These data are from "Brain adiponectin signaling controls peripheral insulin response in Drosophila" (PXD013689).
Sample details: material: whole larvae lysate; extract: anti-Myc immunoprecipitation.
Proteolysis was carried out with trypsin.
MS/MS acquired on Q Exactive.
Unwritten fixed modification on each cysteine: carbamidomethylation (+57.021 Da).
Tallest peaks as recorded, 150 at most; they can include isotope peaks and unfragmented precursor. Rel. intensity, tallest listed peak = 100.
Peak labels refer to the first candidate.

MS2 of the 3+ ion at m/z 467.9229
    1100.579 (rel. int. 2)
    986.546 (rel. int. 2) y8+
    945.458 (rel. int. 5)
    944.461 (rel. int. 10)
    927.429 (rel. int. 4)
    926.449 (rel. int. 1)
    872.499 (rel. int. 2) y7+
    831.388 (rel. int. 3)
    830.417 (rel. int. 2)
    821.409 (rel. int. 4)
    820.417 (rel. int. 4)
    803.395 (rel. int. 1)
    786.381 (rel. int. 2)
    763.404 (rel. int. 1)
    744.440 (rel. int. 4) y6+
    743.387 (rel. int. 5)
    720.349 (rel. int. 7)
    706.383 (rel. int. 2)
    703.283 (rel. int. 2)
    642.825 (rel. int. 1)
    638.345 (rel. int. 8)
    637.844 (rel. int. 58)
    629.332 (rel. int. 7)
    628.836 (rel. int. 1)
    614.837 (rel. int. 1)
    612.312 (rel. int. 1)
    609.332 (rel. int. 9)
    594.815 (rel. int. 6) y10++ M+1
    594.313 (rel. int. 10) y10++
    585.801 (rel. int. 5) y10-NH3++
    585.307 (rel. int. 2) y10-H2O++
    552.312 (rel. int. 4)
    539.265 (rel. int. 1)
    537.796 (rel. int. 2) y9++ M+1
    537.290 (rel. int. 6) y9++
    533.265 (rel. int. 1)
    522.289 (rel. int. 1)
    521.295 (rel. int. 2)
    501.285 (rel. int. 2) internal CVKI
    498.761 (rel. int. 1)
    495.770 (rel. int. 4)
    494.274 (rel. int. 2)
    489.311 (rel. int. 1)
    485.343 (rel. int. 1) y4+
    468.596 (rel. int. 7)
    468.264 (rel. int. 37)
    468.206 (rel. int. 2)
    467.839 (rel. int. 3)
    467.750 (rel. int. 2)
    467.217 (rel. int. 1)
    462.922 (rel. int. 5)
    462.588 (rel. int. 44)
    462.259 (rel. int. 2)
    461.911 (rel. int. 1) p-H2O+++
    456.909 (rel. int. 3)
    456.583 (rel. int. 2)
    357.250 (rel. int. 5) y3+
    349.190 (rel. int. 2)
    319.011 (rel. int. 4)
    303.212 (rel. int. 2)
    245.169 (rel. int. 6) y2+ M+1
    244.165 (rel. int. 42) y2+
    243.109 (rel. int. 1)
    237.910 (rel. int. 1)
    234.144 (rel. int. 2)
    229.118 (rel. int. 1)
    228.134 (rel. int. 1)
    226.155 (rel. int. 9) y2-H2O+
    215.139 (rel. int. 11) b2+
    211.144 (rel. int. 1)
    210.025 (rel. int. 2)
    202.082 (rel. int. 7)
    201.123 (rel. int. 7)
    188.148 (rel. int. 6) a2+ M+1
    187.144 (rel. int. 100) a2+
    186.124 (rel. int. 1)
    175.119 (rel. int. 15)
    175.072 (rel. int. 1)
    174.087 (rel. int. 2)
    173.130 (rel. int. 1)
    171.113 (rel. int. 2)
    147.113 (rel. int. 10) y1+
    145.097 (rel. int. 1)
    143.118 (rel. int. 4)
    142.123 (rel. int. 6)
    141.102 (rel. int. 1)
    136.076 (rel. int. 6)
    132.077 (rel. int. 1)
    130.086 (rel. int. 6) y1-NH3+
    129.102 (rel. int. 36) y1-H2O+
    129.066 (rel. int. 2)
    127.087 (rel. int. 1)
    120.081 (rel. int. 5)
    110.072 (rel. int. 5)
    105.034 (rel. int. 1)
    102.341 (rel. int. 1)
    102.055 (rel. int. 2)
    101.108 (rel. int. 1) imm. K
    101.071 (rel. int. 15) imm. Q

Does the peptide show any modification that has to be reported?
No modification to report.

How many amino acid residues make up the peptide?
12 residues long.

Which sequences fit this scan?
TINSNQCVKIPK
Certainty: very strong, 99%
Not ruled out: nothing close

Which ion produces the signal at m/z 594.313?
m/z 594.313 is assigned as y10++, that is, the last 10 residues (NSNQCVKIPK), charge 2+.

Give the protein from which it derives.
Large ribosomal subunit protein uL6 (RpL9, P50882), residues 3 to 14.

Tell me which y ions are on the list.
y1, y2, y3, y4, y6, y7, y8, y9 and y10.